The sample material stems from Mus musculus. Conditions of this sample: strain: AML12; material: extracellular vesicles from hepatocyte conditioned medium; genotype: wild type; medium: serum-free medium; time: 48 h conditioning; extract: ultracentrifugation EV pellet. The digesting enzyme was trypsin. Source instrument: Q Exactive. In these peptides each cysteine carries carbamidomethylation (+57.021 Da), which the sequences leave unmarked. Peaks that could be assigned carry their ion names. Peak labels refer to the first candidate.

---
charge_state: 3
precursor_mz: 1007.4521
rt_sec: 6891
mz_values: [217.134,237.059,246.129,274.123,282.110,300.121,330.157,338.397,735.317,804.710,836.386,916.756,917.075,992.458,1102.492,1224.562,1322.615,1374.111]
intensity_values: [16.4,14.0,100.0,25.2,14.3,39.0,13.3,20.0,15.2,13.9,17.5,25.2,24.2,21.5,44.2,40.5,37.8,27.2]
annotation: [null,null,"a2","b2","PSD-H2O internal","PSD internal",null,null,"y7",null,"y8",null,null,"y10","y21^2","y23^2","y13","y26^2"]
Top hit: CLPSDPFPSGTECHISGWGVTETGEGSR (prob. 90%)
Precursor error: +8.9 ppm
Cleavages seen: 7 of 27
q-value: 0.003
Taxon: Mus musculus